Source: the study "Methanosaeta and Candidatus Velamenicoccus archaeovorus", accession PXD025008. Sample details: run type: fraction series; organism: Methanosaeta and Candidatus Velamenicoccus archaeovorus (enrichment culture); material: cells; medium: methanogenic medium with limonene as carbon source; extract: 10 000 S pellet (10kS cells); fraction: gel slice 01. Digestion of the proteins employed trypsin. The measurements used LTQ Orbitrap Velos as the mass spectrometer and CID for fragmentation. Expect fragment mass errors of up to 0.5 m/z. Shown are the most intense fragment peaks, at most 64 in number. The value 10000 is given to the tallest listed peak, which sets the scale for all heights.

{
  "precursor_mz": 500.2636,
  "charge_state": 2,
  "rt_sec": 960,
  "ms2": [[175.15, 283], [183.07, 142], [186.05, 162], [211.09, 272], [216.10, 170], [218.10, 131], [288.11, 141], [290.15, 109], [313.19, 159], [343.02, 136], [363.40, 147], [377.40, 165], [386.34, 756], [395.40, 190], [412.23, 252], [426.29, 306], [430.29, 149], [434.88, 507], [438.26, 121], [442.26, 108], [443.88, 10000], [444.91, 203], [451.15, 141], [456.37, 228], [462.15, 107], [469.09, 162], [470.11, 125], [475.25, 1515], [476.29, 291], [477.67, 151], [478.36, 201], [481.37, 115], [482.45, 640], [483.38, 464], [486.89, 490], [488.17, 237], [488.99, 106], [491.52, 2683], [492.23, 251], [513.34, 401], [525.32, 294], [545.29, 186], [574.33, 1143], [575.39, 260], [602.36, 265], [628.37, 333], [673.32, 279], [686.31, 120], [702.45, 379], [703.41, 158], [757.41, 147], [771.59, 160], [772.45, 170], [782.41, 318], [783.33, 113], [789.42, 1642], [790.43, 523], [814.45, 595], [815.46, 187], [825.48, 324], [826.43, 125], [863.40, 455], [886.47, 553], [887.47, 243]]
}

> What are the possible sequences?
IPSQVGQDR, probability 99%

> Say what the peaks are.
175.15  y1 +R
475.25  y4 +GQD
574.33  y5 +V
702.45  y6 +Q
789.42  y7 +S
886.47  y8 +P
443.88  y8^2
211.09  b2 +IP
426.29  b4 +SQ
525.32  b5 +V
825.48  b8 +GQD
491.52  parent-H2O^2
476.29  y4 iso1
575.39  y5 iso1
703.41  y6 iso1
790.43  y7 iso1
826.43  b8 iso1
887.47  y8 iso1

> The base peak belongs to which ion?
The ion observed at m/z 443.88 is y8^2. It represents the last 8 residues (PSQVGQDR), charge 2+.

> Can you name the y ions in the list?
y1, y4, y5, y6, y7 and y8.